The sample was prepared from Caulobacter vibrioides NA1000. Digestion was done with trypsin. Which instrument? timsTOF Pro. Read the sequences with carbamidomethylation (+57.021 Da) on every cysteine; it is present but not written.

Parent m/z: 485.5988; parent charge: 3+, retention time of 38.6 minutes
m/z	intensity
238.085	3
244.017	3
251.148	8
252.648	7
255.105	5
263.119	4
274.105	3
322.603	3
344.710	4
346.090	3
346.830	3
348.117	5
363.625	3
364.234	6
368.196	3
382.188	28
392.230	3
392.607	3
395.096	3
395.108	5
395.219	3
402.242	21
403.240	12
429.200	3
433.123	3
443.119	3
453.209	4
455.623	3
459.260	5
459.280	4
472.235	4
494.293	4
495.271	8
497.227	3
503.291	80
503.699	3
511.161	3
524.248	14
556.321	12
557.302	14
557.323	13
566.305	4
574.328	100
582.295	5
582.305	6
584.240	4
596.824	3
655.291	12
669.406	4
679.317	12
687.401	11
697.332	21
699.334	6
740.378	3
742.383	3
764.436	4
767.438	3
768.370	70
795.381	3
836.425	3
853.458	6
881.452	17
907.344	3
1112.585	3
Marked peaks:
574.328,y5
503.291,y4
768.370,b7
382.188,b3
402.242,y3
697.332,b6
881.452,b8
557.302,y5-NH3
556.321,y5-H2O
679.317,b6-H2O
687.401,y6
251.148,int HI
495.271,b4
853.458,a8
582.305,b5
453.209,int HISD
669.406,y6-H2O
274.105,int SDA
740.378,a7
596.824,y11-H2O++
Shortlist:
1. LMHISDALATLNR - confident, 99%
PTMs: none | Formula: C62H107N19O19S | Theoretical neutral mass: 1453.7711 Da | Intensity explained: 69% | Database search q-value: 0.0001 | Protein: UPF0246 protein CCNA_03496 (CCNA_03496, B8H5B6) | Residues: 49-61 | Precursor neutral mass: 1453.775 Da